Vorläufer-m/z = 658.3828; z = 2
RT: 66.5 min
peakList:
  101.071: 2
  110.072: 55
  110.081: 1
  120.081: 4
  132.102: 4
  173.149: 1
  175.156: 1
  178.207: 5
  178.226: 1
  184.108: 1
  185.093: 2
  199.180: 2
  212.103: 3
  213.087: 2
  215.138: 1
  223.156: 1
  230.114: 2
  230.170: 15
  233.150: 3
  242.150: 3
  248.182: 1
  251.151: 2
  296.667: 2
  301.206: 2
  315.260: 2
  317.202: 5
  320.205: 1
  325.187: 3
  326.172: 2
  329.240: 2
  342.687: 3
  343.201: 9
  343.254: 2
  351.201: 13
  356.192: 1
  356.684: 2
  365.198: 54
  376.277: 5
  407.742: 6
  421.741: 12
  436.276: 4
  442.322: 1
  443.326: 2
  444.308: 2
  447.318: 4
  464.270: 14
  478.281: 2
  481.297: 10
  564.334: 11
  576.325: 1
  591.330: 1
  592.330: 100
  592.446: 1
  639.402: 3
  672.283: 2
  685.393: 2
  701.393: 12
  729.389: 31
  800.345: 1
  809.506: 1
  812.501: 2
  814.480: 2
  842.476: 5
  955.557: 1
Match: (+229.16)-SFQHLLQTL (prob. 0.99)
Modifications: a TMT 6/10/11-plex tag on the N-terminus | Formula: C58[13C]4H99N14[15N]O16 | Calculated monoisotopic mass: 1314.7499 Da | Error: +0.9 ppm | Intensity explained: 79% | Cleavages seen: 8 of 8 | Precursor neutral mass: 1314.751 Da | Peptide ends: one end was not made by the enzyme | Residues the ladder does not order: none
Peaks accounted for:
- 592.330: b3
- 110.072: imm H
- 365.198: b4++
- 729.389: b4
- 230.170: whole tag
- 464.270: b2
- 701.393: a4
- 421.741: b5++
- 564.334: a3
- 343.201: y3-H2O
- 842.476: b5
- 317.202: b1
- 436.276: a2
- 132.102: y1
- 120.081: imm F
- 233.150: y2
- 242.150: internal LQ
- 212.103: internal QT-H2O
- 814.480: a5
- 478.281: b6++
- 101.071: imm Q
- 356.684: b4-NH3++
- 251.151: internal HL
- 230.114: internal QT
- 215.138: y2-H2O
- 955.557: b6
- 223.156: internal HL-CO
- 356.192: b4-H2O++

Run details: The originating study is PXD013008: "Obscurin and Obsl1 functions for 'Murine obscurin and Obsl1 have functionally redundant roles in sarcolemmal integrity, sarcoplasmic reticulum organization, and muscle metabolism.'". The sample material stems from Mus musculus. Digestion protease: trypsin. Acquisition details: instrument LTQ Orbitrap Elite, fragmentation HCD.